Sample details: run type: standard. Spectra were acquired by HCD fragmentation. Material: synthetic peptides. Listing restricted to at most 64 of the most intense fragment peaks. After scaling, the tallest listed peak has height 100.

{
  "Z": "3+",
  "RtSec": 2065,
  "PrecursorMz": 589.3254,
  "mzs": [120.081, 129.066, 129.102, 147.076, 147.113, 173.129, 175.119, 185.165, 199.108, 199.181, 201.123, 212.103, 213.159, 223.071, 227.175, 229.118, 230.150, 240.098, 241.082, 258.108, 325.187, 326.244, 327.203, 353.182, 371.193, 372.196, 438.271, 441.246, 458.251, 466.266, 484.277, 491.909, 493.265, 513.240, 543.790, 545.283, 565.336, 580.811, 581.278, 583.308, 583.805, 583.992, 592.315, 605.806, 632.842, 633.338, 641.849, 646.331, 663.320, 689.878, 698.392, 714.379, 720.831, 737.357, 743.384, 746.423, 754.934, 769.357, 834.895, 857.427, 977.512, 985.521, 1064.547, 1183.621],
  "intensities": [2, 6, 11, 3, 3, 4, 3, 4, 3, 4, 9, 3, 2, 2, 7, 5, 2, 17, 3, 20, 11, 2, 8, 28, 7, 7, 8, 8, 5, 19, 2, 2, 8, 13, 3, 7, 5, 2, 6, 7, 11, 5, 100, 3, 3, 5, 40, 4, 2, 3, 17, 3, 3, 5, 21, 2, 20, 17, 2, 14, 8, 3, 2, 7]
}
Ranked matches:
  EQIIVPTKNPTSPWR (99%)
Mods: none | Elemental formula: C80H128N22O23 | Monoisotopic mass: 1764.9523 Da | Bonds covered: 12 of 14 | Neutral mass: 1764.954 Da | Residues whose order the peaks leave open: E1-Q2, P13-W14
Ion assignments:
ion	m/z
y1	175.119
internal IV-28	185.165
internal PT	199.108
internal II-28	199.181
internal NP	212.103
internal IV	213.159
internal II	227.175
internal TK	230.150
b2-18	240.098
b2-17	241.082
b2	258.108
internal IIV	326.244
internal PTK	327.203
b3-18	353.182
b3	371.193
y6(2+)	372.196
internal PTKN	441.246
y3	458.251
b4-18	466.266
b4	484.277
y8(2+)	493.265
y9(2+)	543.790
y4	545.283
b5-18	565.336
y10-18(2+)	583.308
y10-17(2+)	583.805
y10(2+)	592.315
y11-18(2+)	632.842
y11-17(2+)	633.338
y11(2+)	641.849
y5	646.331
y12-17(2+)	689.878
y12(2+)	698.392
y6	743.384
y13-17(2+)	746.423
y13(2+)	754.934
y7	857.427
y8	985.521
y10	1183.621